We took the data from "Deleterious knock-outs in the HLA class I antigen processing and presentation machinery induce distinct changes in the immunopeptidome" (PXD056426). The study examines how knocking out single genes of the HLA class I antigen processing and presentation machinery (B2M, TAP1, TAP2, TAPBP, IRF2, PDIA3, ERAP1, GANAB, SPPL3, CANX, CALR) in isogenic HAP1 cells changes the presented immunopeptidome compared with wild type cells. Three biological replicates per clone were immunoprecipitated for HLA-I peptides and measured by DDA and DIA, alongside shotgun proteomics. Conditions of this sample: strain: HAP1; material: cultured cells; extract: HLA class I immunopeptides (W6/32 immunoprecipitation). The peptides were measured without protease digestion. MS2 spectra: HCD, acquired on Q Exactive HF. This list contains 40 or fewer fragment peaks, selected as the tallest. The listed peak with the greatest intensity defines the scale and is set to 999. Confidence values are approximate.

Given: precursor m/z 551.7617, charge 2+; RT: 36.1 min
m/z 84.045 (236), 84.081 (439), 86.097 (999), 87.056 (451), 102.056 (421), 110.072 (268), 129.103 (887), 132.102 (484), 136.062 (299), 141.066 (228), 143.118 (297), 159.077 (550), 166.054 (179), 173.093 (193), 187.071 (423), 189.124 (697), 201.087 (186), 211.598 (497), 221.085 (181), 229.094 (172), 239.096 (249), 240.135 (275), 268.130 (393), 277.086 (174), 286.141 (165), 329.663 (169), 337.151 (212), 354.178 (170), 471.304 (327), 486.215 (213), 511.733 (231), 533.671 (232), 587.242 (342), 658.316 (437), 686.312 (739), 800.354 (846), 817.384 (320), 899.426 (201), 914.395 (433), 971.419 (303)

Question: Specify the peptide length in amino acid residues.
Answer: Peptide length = 10 residues.

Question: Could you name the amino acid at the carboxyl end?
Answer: The residue is leucine or isoleucine (L/I).

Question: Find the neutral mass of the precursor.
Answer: 1101.509 Da, found by subtracting 1.00728 from the m/z and multiplying the difference by 2.

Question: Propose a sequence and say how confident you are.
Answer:
1. GEDREVNNGL - 99%

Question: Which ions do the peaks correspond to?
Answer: [(132.10, "y1"), (189.12, "y2"), (187.07, "b2"), (587.24, "b5"), (686.31, "b6"), (800.35, "b7"), (914.40, "b8"), (971.42, "b9"), (486.22, "b9++"), (286.14, "y3-NH3"), (899.43, "y8-NH3"), (159.08, "a2"), (658.32, "a6"), (229.09, "int NN"), (84.05, "imm. E-H2O"), (86.10, "imm. L/I"), (87.06, "imm. N"), (102.06, "imm. E")]

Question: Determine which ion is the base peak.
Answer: The m/z 86.097 peak is imm. L/I, meaning the immonium ion of leucine or isoleucine.

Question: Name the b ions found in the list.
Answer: b2, b5, b6, b7, b8 and b9.